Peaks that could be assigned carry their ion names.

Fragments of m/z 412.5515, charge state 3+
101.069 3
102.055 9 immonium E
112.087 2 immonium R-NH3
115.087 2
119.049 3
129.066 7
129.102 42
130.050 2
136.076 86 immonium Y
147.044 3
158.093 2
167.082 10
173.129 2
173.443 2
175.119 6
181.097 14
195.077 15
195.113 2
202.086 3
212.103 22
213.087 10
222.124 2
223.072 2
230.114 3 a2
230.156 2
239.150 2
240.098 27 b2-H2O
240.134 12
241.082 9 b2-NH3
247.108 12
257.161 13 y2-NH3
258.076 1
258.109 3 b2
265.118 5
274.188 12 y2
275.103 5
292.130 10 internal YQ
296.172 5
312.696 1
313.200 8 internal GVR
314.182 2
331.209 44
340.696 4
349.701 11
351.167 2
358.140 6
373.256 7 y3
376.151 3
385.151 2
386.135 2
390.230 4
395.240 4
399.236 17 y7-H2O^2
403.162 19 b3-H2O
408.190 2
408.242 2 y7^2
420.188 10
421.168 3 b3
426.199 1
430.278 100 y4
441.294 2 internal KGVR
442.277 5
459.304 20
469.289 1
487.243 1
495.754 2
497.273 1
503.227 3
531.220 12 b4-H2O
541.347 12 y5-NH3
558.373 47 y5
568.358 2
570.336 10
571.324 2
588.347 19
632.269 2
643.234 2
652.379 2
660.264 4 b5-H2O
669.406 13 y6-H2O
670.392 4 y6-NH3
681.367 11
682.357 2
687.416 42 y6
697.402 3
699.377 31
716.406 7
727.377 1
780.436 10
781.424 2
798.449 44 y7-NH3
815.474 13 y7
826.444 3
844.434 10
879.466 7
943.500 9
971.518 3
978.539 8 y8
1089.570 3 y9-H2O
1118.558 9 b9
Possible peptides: {"QEYQEKGVRV": "99%"}
Modifications: none; Precursor mass error: +1.7 ppm; Cleavages seen: 8 of 9; Measured neutral mass: 1234.633 Da; Stretches of unproven order: Q1-E2

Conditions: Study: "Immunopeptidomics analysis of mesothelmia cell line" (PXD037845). The sample analysed here came from Homo sapiens. No enzymatic digestion preceded the measurement of these peptides. The instrument used was Orbitrap Fusion.